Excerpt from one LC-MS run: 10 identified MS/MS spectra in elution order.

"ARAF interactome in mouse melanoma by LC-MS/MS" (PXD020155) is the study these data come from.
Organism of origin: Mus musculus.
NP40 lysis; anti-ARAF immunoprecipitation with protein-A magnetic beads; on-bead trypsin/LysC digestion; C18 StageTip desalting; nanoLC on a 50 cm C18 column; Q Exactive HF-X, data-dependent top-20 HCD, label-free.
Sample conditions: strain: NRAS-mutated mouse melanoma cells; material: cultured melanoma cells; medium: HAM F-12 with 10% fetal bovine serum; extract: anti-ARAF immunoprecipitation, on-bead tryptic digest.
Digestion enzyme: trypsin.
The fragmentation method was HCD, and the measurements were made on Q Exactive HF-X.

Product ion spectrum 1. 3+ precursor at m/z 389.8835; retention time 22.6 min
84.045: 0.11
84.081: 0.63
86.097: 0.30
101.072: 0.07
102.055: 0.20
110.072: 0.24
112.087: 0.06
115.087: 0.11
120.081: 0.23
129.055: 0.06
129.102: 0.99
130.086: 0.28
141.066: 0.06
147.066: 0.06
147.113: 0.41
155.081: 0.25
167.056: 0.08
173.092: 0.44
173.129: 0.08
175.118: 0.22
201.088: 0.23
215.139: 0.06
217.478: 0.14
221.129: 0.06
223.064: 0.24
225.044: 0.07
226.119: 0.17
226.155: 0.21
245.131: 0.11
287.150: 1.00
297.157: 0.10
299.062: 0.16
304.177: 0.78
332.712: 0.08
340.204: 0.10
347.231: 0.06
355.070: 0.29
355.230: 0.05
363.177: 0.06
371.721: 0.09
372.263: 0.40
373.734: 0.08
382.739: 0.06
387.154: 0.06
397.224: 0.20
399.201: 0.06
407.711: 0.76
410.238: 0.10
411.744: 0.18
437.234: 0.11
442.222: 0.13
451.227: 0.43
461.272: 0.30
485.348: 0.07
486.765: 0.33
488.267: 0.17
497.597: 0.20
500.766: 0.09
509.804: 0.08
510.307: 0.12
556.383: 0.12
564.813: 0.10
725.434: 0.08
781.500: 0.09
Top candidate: AEADPQAIPKK (confidence 99%)
PTMs: none; Cleavages seen: 6 of 10; Protein match: Methyl-CpG-binding protein 2 (Mecp2, Q9Z2D6); Stretches of unproven order: A1-E2, A3-D4, P5-Q6, P9-K10
What each peak is: 84.05 is E-H2O immonium; 84.08 is K-NH3 immonium; 86.10 is L/I immonium; 101.07 is Q immonium; 102.06 is E immonium; 129.10 is y1-H2O; 130.09 is y1-NH3; 147.11 is y1; 173.09 is a2; 201.09 is b2; 355.23 is y3-NH3; 372.26 is y3; 382.74 is y7-NH3++; 387.15 is b4; 485.35 is y4; 556.38 is y5; 781.50 is y7

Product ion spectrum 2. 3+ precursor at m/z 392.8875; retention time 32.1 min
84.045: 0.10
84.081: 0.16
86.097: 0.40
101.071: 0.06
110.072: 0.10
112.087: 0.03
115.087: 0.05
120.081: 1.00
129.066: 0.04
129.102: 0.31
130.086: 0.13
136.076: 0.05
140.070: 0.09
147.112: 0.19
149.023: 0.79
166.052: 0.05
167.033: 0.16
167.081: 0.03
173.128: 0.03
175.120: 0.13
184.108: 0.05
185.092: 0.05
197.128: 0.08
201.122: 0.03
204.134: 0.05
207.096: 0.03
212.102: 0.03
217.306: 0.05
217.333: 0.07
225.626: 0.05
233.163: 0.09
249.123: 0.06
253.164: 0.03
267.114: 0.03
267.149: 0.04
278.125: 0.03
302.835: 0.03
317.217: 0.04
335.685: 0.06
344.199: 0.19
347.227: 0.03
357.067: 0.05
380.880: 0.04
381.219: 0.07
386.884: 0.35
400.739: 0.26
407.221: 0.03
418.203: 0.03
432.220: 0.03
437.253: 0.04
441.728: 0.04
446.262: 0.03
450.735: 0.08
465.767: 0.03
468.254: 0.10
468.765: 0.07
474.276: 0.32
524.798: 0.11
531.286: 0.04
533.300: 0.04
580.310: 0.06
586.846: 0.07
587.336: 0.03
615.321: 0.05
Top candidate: QTFLRVQER (confidence 99%)
PTMs: none; Cleavages seen: 8 of 8; Protein match: Vacuolar protein sorting-associated protein 72 homolog (Vps72, Q62481); Stretches of unproven order: none
What each peak is: 84.05 is E-H2O immonium; 86.10 is L/I immonium; 101.07 is a1; 112.09 is R-NH3 immonium; 120.08 is F immonium; 175.12 is y1; 212.10 is b2-H2O; 249.12 is internal TF; 335.69 is y5-NH3++; 344.20 is y5++; 386.88 is precursor-H2O+++; 400.74 is y6++; 432.22 is y3; 437.25 is b7++; 465.77 is y7-NH3++; 474.28 is y7++; 524.80 is y8++; 531.29 is y4

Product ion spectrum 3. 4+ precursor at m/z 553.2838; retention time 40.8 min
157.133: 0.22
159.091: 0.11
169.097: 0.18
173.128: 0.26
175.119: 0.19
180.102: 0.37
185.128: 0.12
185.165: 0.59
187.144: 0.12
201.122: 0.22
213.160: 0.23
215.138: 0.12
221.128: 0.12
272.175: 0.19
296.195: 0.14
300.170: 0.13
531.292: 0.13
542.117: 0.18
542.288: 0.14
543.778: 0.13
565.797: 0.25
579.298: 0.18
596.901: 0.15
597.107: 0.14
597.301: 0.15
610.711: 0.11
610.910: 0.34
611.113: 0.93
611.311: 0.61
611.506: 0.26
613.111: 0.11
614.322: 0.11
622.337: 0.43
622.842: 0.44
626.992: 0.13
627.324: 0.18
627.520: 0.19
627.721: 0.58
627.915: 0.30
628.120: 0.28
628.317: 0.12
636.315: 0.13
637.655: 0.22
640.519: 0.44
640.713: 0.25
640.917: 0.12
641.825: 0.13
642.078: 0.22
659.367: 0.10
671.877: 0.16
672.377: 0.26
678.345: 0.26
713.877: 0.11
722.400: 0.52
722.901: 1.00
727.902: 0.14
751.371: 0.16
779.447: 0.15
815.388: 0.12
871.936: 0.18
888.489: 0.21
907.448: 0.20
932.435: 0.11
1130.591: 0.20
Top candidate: IWPALQSQEPKDSGSPDKAR (confidence 90%)
PTMs: none; Cleavages seen: 8 of 19; Protein match: Serine/threonine-protein kinase WNK2 (Wnk2, Q3UH66); Stretches of unproven order: I1-W2, S7-E9, P10-K11, D12-A19
What each peak is: 159.09 is W immonium; 175.12 is y1; 272.18 is a2; 300.17 is b2; 579.30 is y11++; 637.66 is y18+++; 751.37 is y14++; 815.39 is y15++; 871.94 is y16++; 907.45 is y17++; 932.44 is y9

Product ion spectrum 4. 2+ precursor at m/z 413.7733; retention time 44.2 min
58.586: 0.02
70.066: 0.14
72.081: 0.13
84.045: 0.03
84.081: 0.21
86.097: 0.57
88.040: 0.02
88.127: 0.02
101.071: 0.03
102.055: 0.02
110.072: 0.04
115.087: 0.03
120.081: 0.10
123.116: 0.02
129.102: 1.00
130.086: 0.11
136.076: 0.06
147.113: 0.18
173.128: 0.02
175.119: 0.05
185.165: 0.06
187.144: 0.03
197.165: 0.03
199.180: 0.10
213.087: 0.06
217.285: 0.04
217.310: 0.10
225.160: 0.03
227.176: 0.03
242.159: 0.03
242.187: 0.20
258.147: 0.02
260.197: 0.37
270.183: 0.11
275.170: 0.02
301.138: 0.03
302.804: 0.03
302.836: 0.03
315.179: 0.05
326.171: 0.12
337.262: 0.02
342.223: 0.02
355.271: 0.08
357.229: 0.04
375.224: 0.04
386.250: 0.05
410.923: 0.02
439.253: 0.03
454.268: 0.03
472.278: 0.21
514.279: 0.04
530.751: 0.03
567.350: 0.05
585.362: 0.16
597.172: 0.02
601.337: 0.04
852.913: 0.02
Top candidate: LKLPDLK (confidence 99%)
PTMs: none; Cleavages seen: 6 of 6; Protein match: Transient receptor potential cation channel subfamily M member 7 (Trpm7, Q923J1); Stretches of unproven order: none
What each peak is: 70.07 is P immonium; 84.08 is K-NH3 immonium; 86.10 is L/I immonium; 88.04 is D immonium; 129.10 is y1-H2O; 130.09 is y1-NH3; 147.11 is y1; 213.09 is internal PD; 225.16 is b2-NH3; 242.19 is b2; 260.20 is y2; 275.17 is b5-H2O++; 326.17 is internal LPD; 337.26 is b3-H2O; 355.27 is b3; 357.23 is y6++; 375.22 is y3; 439.25 is internal LPDL; 454.27 is y4-H2O; 472.28 is y4; 567.35 is b5; 585.36 is y5

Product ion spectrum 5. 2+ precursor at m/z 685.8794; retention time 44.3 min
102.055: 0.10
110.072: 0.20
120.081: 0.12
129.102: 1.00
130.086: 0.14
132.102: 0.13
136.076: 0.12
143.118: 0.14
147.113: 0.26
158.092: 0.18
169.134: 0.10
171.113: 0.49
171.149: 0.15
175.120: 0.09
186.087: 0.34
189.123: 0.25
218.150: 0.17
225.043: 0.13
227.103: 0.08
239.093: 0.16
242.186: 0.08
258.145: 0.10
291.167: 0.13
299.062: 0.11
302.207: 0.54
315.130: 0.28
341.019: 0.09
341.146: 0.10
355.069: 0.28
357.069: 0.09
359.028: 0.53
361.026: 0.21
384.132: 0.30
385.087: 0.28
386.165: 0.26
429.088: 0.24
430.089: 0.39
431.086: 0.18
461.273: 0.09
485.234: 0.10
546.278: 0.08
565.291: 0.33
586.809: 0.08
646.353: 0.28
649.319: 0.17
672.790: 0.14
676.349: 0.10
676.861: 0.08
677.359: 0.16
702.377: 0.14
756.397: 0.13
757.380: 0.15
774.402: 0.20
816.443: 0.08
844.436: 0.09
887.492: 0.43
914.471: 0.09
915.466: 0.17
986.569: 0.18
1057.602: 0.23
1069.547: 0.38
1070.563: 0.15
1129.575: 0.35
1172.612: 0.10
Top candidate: KLPENLTLEDAK (confidence 90%)
PTMs: none; Cleavages seen: 4 of 11; Protein match: Histone acetyltransferase KAT2A (Kat2a, Q9JHD2); Stretches of unproven order: K1-L2, P3-L6, T7-D10
What each peak is: 102.06 is E immonium; 129.10 is y1-H2O; 130.09 is y1-NH3; 147.11 is y1; 218.15 is y2; 242.19 is b2; 565.29 is y10++; 676.35 is y6; 1129.58 is y10
Probably co-isolated: NAEAVLQGQGLSGK (2+), giving 186.09 is b2; 291.17 is y3; 315.13 is b3; 386.17 is b4; 461.27 is y5; 485.23 is b5; 646.35 is y7; 887.49 is y9; 986.57 is y10; 1057.60 is y11

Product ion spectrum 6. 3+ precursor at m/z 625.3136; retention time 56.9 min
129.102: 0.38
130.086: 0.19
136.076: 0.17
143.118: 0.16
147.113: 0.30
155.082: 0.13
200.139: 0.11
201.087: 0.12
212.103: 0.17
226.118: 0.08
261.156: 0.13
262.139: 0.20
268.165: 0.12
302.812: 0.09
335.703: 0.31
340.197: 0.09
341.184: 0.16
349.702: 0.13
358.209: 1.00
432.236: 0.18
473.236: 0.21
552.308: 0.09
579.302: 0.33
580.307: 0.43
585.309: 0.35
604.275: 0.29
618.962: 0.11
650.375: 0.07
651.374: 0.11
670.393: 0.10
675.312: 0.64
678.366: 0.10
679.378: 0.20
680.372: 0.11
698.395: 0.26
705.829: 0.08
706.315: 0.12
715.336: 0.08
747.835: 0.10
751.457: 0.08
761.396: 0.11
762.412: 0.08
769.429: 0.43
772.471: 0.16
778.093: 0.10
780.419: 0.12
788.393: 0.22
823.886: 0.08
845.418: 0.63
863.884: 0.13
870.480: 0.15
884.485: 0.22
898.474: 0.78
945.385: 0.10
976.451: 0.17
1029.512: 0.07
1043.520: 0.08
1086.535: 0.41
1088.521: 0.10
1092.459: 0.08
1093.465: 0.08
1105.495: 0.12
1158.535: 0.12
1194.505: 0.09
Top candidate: SVRQNLAEMGLAMDPNK (confidence 99%)
PTMs: none; Cleavages seen: 12 of 16; Protein match: Nucleolar protein 16 (Nop16, Q9CPT5); Stretches of unproven order: S1-N5
What each peak is: 129.10 is y1-H2O; 130.09 is y1-NH3; 147.11 is y1; 201.09 is internal AE; 212.10 is internal PN; 261.16 is y2; 340.20 is y3-H2O; 341.18 is y3-NH3; 349.70 is b6++; 358.21 is y3; 473.24 is y4; 585.31 is b5; 604.28 is y5; 675.31 is y6; 698.40 is b6; 769.43 is b7; 788.39 is y7; 845.42 is y8; 870.48 is a8; 898.47 is b8; 976.45 is y9; 1029.51 is b9; 1086.54 is b10; 1105.50 is y10; 1158.54 is y11-H2O

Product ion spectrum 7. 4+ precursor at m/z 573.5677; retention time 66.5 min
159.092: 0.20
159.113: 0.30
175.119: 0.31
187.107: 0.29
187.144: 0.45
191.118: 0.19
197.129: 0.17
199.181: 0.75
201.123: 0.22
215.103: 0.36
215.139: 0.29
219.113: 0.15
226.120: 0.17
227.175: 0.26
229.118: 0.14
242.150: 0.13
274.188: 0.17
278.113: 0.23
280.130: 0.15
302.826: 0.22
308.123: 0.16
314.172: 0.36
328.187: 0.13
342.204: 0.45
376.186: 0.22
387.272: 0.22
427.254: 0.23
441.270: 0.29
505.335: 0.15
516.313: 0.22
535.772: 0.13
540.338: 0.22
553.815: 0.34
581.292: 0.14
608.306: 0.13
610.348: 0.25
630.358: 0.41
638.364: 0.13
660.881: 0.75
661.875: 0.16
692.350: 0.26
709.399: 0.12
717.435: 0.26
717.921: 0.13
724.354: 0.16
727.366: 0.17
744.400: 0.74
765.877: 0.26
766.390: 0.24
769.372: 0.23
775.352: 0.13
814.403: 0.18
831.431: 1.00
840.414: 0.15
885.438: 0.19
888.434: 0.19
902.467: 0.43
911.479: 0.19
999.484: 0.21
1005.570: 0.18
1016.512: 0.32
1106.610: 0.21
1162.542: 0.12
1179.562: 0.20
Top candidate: QLLDETSAITLTSTWKEVKK (confidence 90%)
PTMs: none; Cleavages seen: 6 of 19; Protein match: Transcription elongation regulator 1 (Tcerg1, Q8CGF7); Stretches of unproven order: Q1-L2, L3-A8, S13-K20
What each peak is: 159.09 is W immonium; 242.15 is b2; 553.82 is y9++; 581.29 is b5-H2O; 610.35 is y10++; 660.88 is y11++; 717.44 is y12++; 769.37 is b7-H2O; 840.41 is b8-H2O; 1005.57 is y8; 1106.61 is y9

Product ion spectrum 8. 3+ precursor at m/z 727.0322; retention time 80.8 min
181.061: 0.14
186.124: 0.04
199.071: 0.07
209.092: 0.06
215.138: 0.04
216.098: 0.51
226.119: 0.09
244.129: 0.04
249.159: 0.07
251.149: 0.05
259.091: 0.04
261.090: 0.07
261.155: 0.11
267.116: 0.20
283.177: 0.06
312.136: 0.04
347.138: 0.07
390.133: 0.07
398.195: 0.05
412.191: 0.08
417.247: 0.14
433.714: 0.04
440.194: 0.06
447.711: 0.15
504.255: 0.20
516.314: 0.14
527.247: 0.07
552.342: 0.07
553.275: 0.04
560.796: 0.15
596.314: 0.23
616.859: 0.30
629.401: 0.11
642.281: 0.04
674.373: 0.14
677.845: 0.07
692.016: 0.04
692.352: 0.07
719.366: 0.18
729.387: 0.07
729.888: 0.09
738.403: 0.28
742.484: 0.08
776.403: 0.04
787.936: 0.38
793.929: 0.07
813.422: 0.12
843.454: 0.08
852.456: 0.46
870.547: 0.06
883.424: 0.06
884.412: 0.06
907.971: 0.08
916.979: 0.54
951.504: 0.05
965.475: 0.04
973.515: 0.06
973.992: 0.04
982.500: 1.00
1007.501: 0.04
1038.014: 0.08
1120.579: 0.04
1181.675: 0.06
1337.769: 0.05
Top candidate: SQMEEVQDELFQRLTIGR (confidence 90%)
PTMs: none; Cleavages seen: 8 of 17; Protein match: Epidermal growth factor receptor kinase substrate 8 (Eps8, Q08509); Stretches of unproven order: S1-Q2, L10-R18
What each peak is: 199.07 is b2-NH3; 215.14 is internal LT; 216.10 is b2; 259.09 is internal EE; 261.09 is internal ME; 347.14 is b3; 390.13 is internal MEE; 552.34 is y9++; 616.86 is y10++; 674.37 is y11++; 729.89 is y12-NH3++; 738.40 is y12++; 787.94 is y13++; 843.45 is y14-H2O++; 852.46 is y14++; 907.97 is y15-H2O++; 916.98 is y15++; 965.48 is b16-H2O++; 973.99 is y16-NH3++; 982.50 is y16++; 1038.01 is y17-NH3++

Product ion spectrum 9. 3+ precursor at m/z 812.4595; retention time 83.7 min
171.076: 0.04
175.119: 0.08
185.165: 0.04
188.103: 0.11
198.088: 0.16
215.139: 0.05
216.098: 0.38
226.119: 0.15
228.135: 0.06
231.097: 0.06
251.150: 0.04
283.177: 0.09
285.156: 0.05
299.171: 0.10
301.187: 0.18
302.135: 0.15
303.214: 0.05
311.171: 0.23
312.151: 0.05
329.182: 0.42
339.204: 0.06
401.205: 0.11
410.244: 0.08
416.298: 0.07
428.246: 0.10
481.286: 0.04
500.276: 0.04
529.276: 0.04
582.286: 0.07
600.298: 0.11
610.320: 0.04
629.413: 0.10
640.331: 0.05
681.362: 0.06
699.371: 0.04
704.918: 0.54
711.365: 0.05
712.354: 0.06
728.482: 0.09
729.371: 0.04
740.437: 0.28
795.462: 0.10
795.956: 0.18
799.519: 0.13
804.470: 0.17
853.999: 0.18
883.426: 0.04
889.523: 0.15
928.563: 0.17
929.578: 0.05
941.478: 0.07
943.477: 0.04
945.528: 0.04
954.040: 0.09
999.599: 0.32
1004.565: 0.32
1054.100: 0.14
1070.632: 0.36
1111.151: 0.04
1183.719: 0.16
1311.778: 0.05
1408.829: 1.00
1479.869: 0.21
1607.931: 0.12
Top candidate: NTLVTEAVQAPQLAAEAVNVIKR (confidence 99%)
PTMs: none; Cleavages seen: 20 of 22; Protein match: H/ACA ribonucleoprotein complex subunit DKC1 (Dkc1, Q9ESX5); Stretches of unproven order: N1-T2, N19-V20
What each peak is: 175.12 is y1; 188.10 is a2; 198.09 is b2-H2O; 215.14 is internal TL; 216.10 is b2; 226.12 is internal PQ; 228.14 is internal VQ; 231.10 is internal TE; 285.16 is internal AVN; 299.17 is internal AVQ; 301.19 is a3; 302.14 is internal TEA; 303.21 is y2; 311.17 is b3-H2O; 329.18 is b3; 339.20 is internal PQL; 401.21 is internal VTEA; 410.24 is b4-H2O; 416.30 is y3; 428.25 is b4; 610.32 is internal PQLAAE; 629.41 is y5; 640.33 is b6-H2O; 704.92 is y13++; 711.37 is b7-H2O; 712.35 is b7-NH3; 728.48 is y6; 729.37 is b7; 740.44 is y14++; 795.46 is y15-H2O++; 795.96 is y15-NH3++; 799.52 is y7; 804.47 is y15++; 854.00 is y16++; 889.52 is y17++; 928.56 is y8; 945.53 is y18-NH3++; 954.04 is y18++; 999.60 is y9; 1004.57 is y19++; 1054.10 is y20++; 1070.63 is y10; 1183.72 is y11; 1311.78 is y12; 1408.83 is y13; 1479.87 is y14; 1607.93 is y15

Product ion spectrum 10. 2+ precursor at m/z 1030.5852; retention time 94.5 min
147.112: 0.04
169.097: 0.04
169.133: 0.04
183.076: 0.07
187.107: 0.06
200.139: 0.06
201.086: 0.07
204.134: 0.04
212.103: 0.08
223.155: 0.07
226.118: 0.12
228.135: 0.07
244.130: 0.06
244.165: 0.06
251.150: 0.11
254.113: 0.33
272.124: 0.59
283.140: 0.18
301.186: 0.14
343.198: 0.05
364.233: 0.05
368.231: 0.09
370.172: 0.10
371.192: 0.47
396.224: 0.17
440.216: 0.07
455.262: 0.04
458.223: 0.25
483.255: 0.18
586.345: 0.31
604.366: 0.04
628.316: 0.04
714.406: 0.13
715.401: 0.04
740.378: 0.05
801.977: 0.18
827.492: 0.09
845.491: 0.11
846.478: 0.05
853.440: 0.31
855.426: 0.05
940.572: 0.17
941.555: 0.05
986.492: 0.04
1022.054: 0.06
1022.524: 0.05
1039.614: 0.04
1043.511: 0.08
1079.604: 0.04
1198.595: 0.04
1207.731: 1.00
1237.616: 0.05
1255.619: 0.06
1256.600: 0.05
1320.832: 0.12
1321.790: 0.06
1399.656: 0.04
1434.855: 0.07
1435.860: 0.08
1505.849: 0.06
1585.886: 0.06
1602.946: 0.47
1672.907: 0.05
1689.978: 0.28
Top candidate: [+42.0106]-ASAVSPANLPAVLLQPRWK (confidence 99%)
PTMs: acetylation on the N-terminus; Cleavages seen: 11 of 18; Protein match: Host cell factor 1 (Hcfc1, Q61191); Stretches of unproven order: A1-S2, P6-A7, N8-L9, P10-V12, P16-W18
What each peak is: 147.11 is y1; 169.10 is internal PA; 183.08 is b2-H2O; 187.11 is internal VS; 200.14 is internal NL-CO; 201.09 is b2; 226.12 is internal QP; 228.14 is internal NL; 244.13 is a3; 254.11 is b3-H2O; 272.12 is b3; 283.14 is internal PAN; 343.20 is a4; 370.17 is internal SPAN; 371.19 is b4; 396.22 is internal PANL; 440.22 is b5-H2O; 458.22 is b5; 586.35 is y4; 604.37 is y10++; 714.41 is y5; 801.98 is y14++; 827.49 is y6; 845.49 is y15++; 853.44 is b9; 940.57 is y7; 1207.73 is y10; 1434.86 is y12; 1435.86 is y12 isotope; 1602.95 is y14; 1689.98 is y15